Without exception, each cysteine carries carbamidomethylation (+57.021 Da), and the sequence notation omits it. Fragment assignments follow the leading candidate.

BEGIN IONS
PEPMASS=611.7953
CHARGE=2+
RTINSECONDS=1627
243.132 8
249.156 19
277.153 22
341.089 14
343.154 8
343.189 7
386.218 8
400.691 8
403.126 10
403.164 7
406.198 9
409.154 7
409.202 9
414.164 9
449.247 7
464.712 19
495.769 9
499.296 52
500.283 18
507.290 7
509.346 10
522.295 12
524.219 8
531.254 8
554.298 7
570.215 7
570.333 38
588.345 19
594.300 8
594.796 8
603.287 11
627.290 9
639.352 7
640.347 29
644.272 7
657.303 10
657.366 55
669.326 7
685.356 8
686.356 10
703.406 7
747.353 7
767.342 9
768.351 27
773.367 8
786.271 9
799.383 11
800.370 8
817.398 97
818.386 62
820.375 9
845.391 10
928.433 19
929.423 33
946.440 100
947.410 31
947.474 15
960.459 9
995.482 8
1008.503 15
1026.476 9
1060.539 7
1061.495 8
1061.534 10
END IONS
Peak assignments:
386.22: y3
499.30: y4
570.33: y5
657.37: y6
817.40: y7
409.20: y7^2
946.44: y8
277.15: b2
406.20: b3
639.35: y6-H2O
640.35: y6-NH3
799.38: y7-H2O
800.37: y7-NH3
400.69: y7-NH3^2
928.43: y8-H2O
929.42: y8-NH3
464.71: y8-H2O^2
249.16: a2
603.29: parent-NH3^2
243.13: internal LE
403.16: internal LEC
What it could be:
* YLECSALT[Dehydrated]QR - fairly high
PTMs: dehydration on T8 | Mass error: -4.2 ppm | Bond coverage: 6 of 9 | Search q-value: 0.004 | Order not shown by the fragments: Y1-L2, T8-R10

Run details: Organism(s): Homo sapiens. The peptides come from proteins digested with trypsin. The instrument was autoflex.